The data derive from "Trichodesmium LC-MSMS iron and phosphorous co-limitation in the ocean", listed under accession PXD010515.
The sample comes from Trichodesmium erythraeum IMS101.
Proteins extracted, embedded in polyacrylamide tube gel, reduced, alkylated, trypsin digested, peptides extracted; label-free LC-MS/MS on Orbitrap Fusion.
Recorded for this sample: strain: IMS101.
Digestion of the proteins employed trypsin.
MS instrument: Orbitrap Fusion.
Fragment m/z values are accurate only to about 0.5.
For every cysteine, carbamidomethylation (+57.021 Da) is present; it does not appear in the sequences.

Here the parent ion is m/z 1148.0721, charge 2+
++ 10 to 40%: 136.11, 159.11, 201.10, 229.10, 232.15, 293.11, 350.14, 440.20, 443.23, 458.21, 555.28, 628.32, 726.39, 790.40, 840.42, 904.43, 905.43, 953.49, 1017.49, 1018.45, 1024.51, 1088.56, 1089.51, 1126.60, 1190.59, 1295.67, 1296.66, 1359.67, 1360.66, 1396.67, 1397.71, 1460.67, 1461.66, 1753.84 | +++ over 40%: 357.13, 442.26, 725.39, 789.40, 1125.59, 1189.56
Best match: SVYEPMQTGITAIDSM(+15.99)IPIGR (prob. 0.99)
Modified residues: oxidation on M16; Monoisotopic mass: 2294.1287 Da; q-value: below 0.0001; Source protein: ATP synthase subunit alpha (atpA, Q112Z6); Location: 142-162; Order taken from the database: S1-Y3, E4-Q7, G9-I10, S15-M16, P18-I19, G20-R21
Annotated peaks:
m/z 136.11: Imm-Y
m/z 159.11: a2
m/z 232.15: y2
m/z 350.14: b3
m/z 442.26: y4
m/z 443.23: y4 iso1
m/z 555.28: y5
m/z 789.40: y7
m/z 790.40: y7 iso1
m/z 904.43: y8
m/z 905.43: y8 iso1
m/z 1017.49: y9
m/z 1088.56: y10
m/z 1189.56: y11
m/z 1190.59: y11 iso1
m/z 1359.67: y13
m/z 1360.66: y13 iso1
m/z 1460.67: y14
m/z 1461.66: y14 iso1